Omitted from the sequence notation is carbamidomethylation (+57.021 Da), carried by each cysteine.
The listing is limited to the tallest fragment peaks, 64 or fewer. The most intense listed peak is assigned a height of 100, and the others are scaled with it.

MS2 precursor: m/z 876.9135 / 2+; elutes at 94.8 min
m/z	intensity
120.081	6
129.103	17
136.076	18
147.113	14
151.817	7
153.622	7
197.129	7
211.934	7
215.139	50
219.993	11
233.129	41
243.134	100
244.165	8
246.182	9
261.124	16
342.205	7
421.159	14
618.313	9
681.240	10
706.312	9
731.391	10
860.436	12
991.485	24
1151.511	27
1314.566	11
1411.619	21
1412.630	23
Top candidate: IEVPYCMELNEEVK (0.99)
Modified residues: only the fixed ones
Precursor mass error: +0.8 ppm
Explained intensity: 88%
Bonds covered: 10 of 13
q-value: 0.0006
Observed mass: 1751.812 Da
Peak identities: 243.134 (b2), 215.139 (a2), 233.129 (int PY-CO), 1151.511 (y9), 991.485 (y8), 1412.630 (y11 M+1), 1411.619 (y11), 136.076 (Imm-Y), 129.103 (y1-H2O), 261.124 (int PY), 147.113 (y1), 860.436 (y7), 1314.566 (y10), 731.391 (y6), 681.240 (int PYCME), 618.313 (y5), 706.312 (y11^2), 246.182 (y2), 197.129 (int VP), 342.205 (b3)

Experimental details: Recorded for this sample: organism: Clostridium kluyveri-dominated enrichment culture; material: cell pellet; medium: mineral medium. The digest was prepared with trypsin. Setup: Q Exactive, HCD.